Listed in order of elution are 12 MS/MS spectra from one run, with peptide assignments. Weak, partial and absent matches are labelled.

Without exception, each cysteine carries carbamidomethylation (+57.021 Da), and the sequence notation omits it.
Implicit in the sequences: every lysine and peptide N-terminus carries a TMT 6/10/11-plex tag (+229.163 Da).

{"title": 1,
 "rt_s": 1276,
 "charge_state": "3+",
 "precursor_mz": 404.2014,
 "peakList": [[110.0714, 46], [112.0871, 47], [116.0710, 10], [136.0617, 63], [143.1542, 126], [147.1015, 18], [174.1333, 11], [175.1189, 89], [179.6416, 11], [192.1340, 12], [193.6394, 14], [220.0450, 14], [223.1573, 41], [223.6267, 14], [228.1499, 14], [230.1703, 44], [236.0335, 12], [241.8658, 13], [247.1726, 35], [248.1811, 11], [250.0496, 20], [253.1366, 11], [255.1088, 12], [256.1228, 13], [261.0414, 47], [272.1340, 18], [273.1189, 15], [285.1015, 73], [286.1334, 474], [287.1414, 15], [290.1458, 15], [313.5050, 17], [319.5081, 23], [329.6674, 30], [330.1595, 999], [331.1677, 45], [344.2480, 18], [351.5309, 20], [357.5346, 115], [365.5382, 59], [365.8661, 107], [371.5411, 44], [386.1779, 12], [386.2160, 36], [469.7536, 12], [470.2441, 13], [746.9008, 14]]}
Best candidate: RS(ph)PDRDR
P(correct): 90%
Formula: C42[13C]4H81N17[15N]O18P
Neutral mass: 1209.582 Da
Fragment annotation:
112.0871: R-NH3 immonium
175.1189: y1
193.6394: b1 2+
223.6267: y3 2+
228.1499: b2-H3PO4 2+
230.1703: tag ion
272.1340: y2-H2O
273.1189: y2-NH3
290.1458: y2
329.6674: y5 2+
371.5411: parent-H3PO4 3+
469.7536: b6-H3PO4 2+

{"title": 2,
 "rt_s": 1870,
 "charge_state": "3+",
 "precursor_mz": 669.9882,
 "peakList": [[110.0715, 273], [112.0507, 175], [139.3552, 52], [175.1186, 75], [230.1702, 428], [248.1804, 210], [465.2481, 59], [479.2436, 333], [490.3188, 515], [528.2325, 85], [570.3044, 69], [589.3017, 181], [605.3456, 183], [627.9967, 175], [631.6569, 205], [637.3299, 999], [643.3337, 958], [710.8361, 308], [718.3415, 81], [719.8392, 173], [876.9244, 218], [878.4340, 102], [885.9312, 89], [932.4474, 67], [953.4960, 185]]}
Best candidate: TEEERT(ph)PNHDGGK
P(correct): 90%
Formula: C74[13C]8H133N22[15N]2O32P
Neutral mass: 2006.943 Da
Fragment annotation:
110.0715: H immonium
230.1702: tag ion
479.2436: b6-H3PO4 2+
490.3188: y3
528.2325: b6 2+
589.3017: b3
605.3456: y4
637.3299: parent-H3PO4 3+
710.8361: b10-H3PO4 2+
718.3415: b4
953.4960: y7

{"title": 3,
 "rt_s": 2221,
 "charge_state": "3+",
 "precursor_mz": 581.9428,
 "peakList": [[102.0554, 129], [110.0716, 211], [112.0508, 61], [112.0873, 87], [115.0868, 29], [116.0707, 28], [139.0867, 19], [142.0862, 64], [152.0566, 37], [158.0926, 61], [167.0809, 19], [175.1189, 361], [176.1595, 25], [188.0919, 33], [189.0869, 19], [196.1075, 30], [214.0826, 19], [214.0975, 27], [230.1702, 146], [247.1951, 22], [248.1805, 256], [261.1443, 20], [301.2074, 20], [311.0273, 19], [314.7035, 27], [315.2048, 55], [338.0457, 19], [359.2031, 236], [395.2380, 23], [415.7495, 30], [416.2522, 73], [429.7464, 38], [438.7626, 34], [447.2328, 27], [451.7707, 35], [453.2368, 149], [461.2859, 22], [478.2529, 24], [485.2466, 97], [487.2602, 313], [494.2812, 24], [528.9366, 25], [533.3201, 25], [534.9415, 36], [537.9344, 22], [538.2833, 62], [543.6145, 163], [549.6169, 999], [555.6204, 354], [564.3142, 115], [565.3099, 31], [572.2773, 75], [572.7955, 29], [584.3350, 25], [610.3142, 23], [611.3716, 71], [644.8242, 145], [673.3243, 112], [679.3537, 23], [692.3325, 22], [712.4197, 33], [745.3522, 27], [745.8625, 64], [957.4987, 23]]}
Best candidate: RLETEDTSGS(ph)PSR
P(correct): 90%
Lower-ranked matches: RLETEDTS(ph)GSPSR, 5%
The peaks do not settle the modification site.
Formula: C64[13C]4H116N20[15N]O30P
Neutral mass: 1742.807 Da
Fragment annotation (first sequence):
102.0554: E immonium
112.0873: R-NH3 immonium
158.0926: y1-NH3
175.1189: y1
230.1702: tag ion
314.7035: b3 2+
359.2031: y3
429.7464: b5 2+
478.2529: b6-H2O 2+
485.2466: y5-H3PO4
487.2602: b6 2+
572.2773: y6-H3PO4
611.3716: b3-NH3
673.3243: y7-H3PO4
712.4197: b4-NH3

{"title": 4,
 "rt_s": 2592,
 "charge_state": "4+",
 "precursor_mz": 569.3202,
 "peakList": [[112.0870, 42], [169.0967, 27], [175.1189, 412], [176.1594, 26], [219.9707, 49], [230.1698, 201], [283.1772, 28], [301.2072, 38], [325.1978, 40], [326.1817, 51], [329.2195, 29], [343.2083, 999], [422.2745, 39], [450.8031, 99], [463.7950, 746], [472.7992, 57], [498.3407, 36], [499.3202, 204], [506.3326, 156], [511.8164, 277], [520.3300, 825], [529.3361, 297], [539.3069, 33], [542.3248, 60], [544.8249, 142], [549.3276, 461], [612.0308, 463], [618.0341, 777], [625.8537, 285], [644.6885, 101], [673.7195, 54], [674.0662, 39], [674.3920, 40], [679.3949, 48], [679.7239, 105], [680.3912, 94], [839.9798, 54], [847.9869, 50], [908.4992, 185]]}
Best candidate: AANKT(ph)PPKSPGDPAR
P(correct): 85%
Lower-ranked matches: AANKTPPKS(ph)PGDPAR, 5%
The peaks do not settle the modification site.
Formula: C88[13C]12H168N24[15N]3O30P
Neutral mass: 2273.252 Da
Fragment annotation (first sequence):
112.0870: R-NH3 immonium
175.1189: y1
230.1698: tag ion
301.2072: b1
325.1978: y3-H2O
326.1817: y3-NH3
343.2083: y3
422.2745: b4 2+
463.7950: b5-H3PO4 2+
544.8249: parent-H3PO4 4+
625.8537: y10 2+
644.6885: b12 3+

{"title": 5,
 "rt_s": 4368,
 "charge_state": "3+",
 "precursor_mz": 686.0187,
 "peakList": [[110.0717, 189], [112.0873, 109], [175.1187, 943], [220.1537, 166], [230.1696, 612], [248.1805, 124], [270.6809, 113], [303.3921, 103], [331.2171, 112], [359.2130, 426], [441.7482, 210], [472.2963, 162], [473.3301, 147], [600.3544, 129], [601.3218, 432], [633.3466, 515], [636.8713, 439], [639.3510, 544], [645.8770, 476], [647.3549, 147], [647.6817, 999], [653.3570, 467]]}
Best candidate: EIQS(ph)ITDESRGSIRR
P(correct): 40%
Lower-ranked matches: EIQSITDESRGS(ph)IRR, 20%; EIQSITDES(ph)RGSIRR, 15%; EIQSIT(ph)DESRGSIRR, 10%
The peaks do not settle the modification site.
Neutral mass: 2055.034 Da
Fragment annotation (first sequence):
112.0873: R-NH3 immonium
175.1187: y1
230.1696: tag ion
331.2171: y2
359.2130: b1
472.2963: b2
600.3544: b3
653.3570: parent-H3PO4 3+

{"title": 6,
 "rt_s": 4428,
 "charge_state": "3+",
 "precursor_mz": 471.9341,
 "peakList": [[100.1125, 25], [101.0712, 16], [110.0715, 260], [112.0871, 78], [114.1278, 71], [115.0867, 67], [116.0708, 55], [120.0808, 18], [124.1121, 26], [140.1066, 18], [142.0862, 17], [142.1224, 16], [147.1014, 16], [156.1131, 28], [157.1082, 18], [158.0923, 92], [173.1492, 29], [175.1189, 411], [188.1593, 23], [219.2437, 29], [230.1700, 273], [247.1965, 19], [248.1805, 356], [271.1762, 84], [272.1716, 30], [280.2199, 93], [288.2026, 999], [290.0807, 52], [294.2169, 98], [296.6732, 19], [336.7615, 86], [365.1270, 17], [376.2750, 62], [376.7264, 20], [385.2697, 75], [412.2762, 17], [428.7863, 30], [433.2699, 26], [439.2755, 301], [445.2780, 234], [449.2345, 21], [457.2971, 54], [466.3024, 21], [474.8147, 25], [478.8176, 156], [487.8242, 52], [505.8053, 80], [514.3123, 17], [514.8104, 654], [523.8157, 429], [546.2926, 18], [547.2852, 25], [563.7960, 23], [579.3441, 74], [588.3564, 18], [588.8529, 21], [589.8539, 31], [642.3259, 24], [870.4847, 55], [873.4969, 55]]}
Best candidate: KLS(ph)SGDLR
P(correct): 98%
Formula: C52[13C]8H107N14[15N]2O20P
Neutral mass: 1412.780 Da
Fragment annotation:
112.0871: R-NH3 immonium
157.1082: y1-H2O
158.0923: y1-NH3
175.1189: y1
230.1700: tag ion
271.1762: y2-NH3
288.2026: y2
294.2169: b1 2+
385.2697: b3-H3PO4 2+
428.7863: b4-H3PO4 2+
439.2755: parent-H3PO4 3+
457.2971: b5-H3PO4 2+
514.8104: b6-H3PO4 2+
547.2852: y5
563.7960: b6 2+

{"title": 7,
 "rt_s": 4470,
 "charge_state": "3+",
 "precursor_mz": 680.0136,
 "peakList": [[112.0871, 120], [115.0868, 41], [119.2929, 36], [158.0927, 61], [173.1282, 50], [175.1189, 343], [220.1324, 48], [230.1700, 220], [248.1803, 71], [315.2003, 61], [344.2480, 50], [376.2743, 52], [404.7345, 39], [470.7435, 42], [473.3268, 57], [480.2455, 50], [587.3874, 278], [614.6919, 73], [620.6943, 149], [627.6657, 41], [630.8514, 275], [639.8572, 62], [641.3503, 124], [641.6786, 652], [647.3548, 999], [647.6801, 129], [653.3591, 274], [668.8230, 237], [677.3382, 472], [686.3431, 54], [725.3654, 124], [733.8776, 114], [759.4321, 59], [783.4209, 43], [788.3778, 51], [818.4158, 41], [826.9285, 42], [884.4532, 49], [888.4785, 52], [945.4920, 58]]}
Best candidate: RERPGST(ph)GEGDLVSLR
P(correct): 50%
Lower-ranked matches: RERPGS(ph)TGEGDLVSLR, 50%
The peaks do not settle the modification site.
Neutral mass: 2037.019 Da
Fragment annotation (first sequence):
112.0871: R-NH3 immonium
158.0927: y1-NH3
175.1189: y1
230.1700: tag ion
404.7345: b5-NH3 2+
587.3874: y5
647.3548: parent-H3PO4 3+
668.8230: b10 2+
677.3382: b11-H3PO4 2+
733.8776: b12-H3PO4 2+
759.4321: y7
783.4209: b13-H3PO4 2+
826.9285: b14-H3PO4 2+
888.4785: y8
945.4920: y9

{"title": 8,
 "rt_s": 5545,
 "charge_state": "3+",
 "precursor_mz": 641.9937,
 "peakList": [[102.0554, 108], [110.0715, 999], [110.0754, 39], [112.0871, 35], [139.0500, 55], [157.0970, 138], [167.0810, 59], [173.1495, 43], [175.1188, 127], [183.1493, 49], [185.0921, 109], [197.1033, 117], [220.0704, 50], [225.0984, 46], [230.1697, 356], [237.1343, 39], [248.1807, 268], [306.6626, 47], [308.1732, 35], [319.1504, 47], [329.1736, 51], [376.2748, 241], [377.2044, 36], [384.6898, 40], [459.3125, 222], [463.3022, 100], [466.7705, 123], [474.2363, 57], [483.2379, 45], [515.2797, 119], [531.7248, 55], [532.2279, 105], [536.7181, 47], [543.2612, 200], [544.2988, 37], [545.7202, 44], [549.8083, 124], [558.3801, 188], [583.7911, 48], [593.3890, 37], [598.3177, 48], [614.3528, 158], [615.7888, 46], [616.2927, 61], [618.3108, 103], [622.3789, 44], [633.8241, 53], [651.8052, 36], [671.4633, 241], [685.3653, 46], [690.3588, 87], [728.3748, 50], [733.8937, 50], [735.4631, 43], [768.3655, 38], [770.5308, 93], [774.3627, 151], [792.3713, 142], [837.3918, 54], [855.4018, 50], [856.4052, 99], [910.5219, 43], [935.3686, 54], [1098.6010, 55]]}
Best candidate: EDS(ph)PQSHVLVM(ox)K
P(correct): 98%
Formula: C74[13C]8H137N18[15N]2O28PS
Neutral mass: 1922.959 Da
Fragment annotation:
102.0554: E immonium
110.0715: H immonium
230.1697: tag ion
376.2748: y1
459.3125: y2-CH4SO
474.2363: b2
536.7181: b7-H2O 2+
543.2612: b3-H3PO4
545.7202: b7 2+
558.3801: y3-CH4SO
622.3789: y3
651.8052: b9 2+
671.4633: y4-CH4SO
735.4631: y4
768.3655: b5-H3PO4
770.5308: y5-CH4SO
855.4018: b6-H3PO4
935.3686: b6-H2O

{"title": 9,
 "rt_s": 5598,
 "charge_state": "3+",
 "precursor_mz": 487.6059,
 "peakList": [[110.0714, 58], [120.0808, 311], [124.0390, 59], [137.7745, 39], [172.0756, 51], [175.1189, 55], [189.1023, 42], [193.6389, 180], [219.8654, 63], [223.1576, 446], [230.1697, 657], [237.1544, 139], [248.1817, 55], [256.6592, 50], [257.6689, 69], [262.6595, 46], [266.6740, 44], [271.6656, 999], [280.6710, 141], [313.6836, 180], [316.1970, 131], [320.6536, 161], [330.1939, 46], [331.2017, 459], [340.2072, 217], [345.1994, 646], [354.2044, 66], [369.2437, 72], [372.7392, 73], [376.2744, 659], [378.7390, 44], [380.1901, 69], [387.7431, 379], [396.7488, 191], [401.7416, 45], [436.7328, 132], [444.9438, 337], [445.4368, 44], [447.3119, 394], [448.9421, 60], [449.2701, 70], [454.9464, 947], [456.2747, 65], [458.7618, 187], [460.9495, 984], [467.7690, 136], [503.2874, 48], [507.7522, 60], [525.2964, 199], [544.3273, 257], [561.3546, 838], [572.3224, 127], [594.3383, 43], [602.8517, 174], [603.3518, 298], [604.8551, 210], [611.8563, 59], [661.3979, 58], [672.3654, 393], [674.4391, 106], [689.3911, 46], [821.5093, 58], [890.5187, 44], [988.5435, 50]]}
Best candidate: RSS(ph)FLNAK
P(correct): 98%
Formula: C56[13C]8H108N15[15N]2O19P
Neutral mass: 1459.796 Da
Fragment annotation:
120.0808: F immonium
193.6389: b1 2+
230.1697: tag ion
237.1544: b2 2+
271.6656: b3-H3PO4 2+
320.6536: b3 2+
345.1994: b4-H3PO4 2+
376.2744: y1
401.7416: b5-H3PO4 2+
447.3119: y2
454.9464: parent-H3PO4 3+
456.2747: b2-NH3
458.7618: b6-H3PO4 2+
507.7522: b6 2+
544.3273: y3-NH3
561.3546: y3
674.4391: y4
689.3911: b4-H3PO4
821.5093: y5

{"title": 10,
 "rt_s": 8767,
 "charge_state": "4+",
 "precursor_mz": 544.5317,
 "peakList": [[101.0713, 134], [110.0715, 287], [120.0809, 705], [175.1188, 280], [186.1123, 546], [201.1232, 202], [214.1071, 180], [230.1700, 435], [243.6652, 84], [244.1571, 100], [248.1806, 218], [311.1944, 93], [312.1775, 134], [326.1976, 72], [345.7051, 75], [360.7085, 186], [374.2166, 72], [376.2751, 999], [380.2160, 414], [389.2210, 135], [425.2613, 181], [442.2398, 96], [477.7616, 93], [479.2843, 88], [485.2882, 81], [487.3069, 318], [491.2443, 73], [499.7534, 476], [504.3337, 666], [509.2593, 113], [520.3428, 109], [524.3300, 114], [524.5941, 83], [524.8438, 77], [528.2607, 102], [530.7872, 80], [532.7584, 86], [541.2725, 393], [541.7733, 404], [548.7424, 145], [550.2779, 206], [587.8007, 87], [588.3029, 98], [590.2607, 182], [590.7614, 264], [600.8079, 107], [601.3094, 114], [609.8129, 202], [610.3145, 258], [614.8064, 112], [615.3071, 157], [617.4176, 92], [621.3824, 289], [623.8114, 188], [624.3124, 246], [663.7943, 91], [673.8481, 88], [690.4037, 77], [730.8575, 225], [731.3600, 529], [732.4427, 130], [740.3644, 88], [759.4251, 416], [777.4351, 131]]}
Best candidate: RQHS(ph)YDTFVDLQK
P(correct): 99%
Formula: C88[13C]8H150N23[15N]2O30P
Neutral mass: 2174.098 Da
Fragment annotation:
101.0713: Q immonium
110.0715: H immonium
120.0809: F immonium
230.1700: tag ion
244.1571: y2-NH3 2+
326.1976: b3 2+
360.7085: b4-H3PO4 2+
376.2751: y1
442.2398: b5-H3PO4 2+
487.3069: y2-NH3
499.7534: b6-H3PO4 2+
504.3337: y2
548.7424: b6 2+
550.2779: b7-H3PO4 2+
590.2607: b7-H2O 2+
590.7614: b7-H2O 2+ 13C
617.4176: y3
623.8114: b8-H3PO4 2+
624.3124: b8-H3PO4 2+ 13C
663.7943: b8-H2O 2+
730.8575: b10-H3PO4 2+
732.4427: y4

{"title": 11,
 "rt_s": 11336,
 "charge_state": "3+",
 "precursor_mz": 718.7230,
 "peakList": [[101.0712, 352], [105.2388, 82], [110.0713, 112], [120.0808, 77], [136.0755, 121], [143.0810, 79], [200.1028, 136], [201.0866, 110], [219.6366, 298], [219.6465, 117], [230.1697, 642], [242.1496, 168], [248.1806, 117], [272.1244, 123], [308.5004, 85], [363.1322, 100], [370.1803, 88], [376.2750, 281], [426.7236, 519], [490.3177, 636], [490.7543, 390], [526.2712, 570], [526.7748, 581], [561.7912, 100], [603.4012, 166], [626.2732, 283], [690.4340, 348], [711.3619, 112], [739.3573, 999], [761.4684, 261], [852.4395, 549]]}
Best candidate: S(ph)TQLLQAAAAEASLNK
P(correct): 60%
Lower-ranked matches: ST(ph)QLLQAAAAEASLNK, 35%
The peaks do not settle the modification site.
Neutral mass: 2153.147 Da
Fragment annotation (first sequence):
101.0712: Q immonium
143.0810: internal AA
200.1028: internal QA
201.0866: internal AE
230.1697: tag ion
242.1496: internal QL
272.1244: internal AAE
376.2750: y1
490.3177: y2
603.4012: y3
626.2732: b3
690.4340: y4
711.3619: a4
739.3573: b4
761.4684: y5
852.4395: b5

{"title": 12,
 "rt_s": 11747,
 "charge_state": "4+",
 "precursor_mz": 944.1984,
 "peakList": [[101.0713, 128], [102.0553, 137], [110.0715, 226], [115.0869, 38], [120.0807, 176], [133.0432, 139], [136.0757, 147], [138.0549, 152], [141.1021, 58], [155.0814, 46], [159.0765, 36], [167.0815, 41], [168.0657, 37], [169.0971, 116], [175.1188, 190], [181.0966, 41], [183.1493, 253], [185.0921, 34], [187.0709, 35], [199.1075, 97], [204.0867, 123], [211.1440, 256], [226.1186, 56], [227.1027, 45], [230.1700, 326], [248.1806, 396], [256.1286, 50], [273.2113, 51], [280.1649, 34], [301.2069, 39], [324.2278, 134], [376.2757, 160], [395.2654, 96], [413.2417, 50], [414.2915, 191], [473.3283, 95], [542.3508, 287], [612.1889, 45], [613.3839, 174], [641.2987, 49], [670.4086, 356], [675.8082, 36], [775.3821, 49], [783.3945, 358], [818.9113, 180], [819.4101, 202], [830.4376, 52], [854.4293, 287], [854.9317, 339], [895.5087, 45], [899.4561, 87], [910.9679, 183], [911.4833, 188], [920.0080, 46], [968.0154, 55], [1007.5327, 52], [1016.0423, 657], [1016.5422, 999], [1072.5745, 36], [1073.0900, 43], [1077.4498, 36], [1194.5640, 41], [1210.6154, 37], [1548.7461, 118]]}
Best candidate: AIQAGCS(ph)QDDDCLPLLAAPASVSGRPGSSFNFR
P(correct): 90%
Formula: C154[13C]4H251N45[15N]O55PS2
Neutral mass: 3772.764 Da
Fragment annotation:
101.0713: Q immonium
120.0807: F immonium
133.0432: C(cam) immonium
175.1188: y1
230.1700: tag ion
256.1286: internal PAS
273.2113: a1
301.2069: b1
324.2278: internal LPL
395.2654: internal PLLA
414.2915: b2
542.3508: b3
613.3839: b4
670.4086: b5
783.3945: y15 2+
818.9113: y16 2+
819.4101: y16 2+ 13C
830.4376: b6
854.4293: y17 2+
854.9317: y17 2+ 13C
899.4561: b7-H3PO4
910.9679: y18 2+
1007.5327: y20-NH3 2+
1016.0423: y20 2+
1016.5422: y20 2+ 13C
1072.5745: y21 2+
1194.5640: y11-NH3
1548.7461: y15-NH3

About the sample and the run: The sample under study is from Mus musculus. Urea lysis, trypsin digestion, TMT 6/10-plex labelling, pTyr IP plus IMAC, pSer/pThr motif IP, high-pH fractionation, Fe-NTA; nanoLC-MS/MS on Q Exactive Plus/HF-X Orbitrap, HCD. Recorded for this sample: method: TMT labelled, phosphopeptide enrichment, LC-MS/MS. Protein cleavage by trypsin. Spectra were acquired by HCD fragmentation.